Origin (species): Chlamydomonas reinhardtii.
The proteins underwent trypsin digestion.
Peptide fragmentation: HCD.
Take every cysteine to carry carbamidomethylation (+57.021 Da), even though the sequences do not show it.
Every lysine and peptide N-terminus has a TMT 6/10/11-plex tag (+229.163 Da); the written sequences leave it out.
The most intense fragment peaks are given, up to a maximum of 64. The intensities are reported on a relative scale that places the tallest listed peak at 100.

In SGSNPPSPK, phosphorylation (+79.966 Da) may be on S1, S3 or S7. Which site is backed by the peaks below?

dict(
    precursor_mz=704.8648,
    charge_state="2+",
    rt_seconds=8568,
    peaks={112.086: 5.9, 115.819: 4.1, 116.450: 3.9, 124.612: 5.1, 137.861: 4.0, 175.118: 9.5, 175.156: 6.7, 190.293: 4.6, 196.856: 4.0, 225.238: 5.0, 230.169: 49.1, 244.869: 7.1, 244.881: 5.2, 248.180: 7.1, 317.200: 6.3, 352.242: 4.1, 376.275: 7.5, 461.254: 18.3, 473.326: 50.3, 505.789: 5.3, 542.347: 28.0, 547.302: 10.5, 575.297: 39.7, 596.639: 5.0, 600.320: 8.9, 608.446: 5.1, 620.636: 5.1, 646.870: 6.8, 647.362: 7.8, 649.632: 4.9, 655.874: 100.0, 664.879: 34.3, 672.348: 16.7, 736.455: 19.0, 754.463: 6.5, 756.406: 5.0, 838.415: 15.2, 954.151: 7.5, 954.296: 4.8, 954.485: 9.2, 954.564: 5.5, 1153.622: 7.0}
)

On the basis of b3 at 461.254, b4 at 575.297 and b5 at 672.348, the site that fits is S7, not S3. A fit to b3 at 461.254, b4 at 575.297 and b5 at 672.348 is obtained with S7 and not with S1. The peptide is SGSNPPS(ph)PK, with the modification on S7.

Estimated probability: 99%
What each peak is:
- p-H3PO4 2+, 655.874
- y2, 473.326
- intact tag, 230.169
- b4, 575.297
- y3-H3PO4, 542.347
- y5-H3PO4, 736.455
- b3, 461.254
- b5, 672.348
- b7-H3PO4, 838.415
- a4, 547.302
- y1, 376.275
- b1, 317.200